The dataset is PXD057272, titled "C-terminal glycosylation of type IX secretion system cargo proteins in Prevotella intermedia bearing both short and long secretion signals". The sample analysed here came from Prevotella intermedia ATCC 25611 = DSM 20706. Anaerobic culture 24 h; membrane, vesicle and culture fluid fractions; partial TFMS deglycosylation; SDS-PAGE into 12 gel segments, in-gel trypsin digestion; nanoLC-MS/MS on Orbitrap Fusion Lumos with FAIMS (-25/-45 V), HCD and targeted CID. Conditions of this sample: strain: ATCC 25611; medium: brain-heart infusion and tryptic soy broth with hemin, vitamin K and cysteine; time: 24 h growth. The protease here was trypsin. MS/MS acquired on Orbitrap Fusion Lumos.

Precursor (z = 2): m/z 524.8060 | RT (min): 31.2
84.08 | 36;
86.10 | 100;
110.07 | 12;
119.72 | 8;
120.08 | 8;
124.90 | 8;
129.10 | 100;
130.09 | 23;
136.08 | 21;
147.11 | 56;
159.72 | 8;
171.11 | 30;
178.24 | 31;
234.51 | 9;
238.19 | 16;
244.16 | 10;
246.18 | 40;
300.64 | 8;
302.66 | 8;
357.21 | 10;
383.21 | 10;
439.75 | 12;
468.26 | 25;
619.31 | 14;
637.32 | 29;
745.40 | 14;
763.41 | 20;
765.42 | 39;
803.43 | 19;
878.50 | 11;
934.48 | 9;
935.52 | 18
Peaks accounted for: 84.08 is imm K-NH3 | 86.10 is imm L/I | 120.08 is imm F | 129.10 is y1-H2O+ | 130.09 is y1-NH3+ | 147.11 is y1+ | 171.11 is b2+ | 246.18 is y2+ | 357.21 is y3-H2O+ | 383.21 is y6++ | 439.75 is y7++ | 468.26 is y8++ | 619.31 is y5-H2O+ | 637.32 is y5+ | 765.42 is y6+ | 803.43 is b7+ | 878.50 is y7+ | 935.52 is y8+
Peptide: LGIKFDEVK [99%]
PTMs: none
Molecular formula: C49H81N11O14
Calculated monoisotopic mass: 1047.5964 Da
Precursor error: +1.0 ppm
Explained intensity: 76%
Bonds covered: 6 of 8
Observed mass: 1047.597 Da
Stretches of unproven order: F5-E7